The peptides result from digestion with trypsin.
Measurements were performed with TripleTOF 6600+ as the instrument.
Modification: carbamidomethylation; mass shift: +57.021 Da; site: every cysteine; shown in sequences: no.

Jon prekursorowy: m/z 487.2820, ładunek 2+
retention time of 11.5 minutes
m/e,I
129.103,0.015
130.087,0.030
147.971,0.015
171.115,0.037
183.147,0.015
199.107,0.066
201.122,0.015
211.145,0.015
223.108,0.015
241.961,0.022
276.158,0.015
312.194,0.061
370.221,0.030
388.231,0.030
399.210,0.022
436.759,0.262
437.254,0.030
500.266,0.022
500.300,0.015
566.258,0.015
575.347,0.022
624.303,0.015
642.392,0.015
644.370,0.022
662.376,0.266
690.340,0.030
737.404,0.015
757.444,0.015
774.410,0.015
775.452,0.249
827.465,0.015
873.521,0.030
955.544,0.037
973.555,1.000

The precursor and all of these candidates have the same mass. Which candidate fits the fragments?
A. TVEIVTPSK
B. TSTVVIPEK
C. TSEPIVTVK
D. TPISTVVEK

Choice D, TPISTVVEK.

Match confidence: 0.99
Matched peaks:
  129.103 y1-H2O
  130.087 y1-NH3
  171.115 a2
  199.107 b2
  201.122 internal IS
  211.145 internal PI
  276.158 y2
  312.194 b3
  388.231 y7²⁺
  436.759 y8²⁺
  500.266 b5
  575.347 y5
  644.370 y6-H2O
  662.376 y6
  757.444 y7-H2O
  775.452 y7
  827.465 b8
  973.555 prec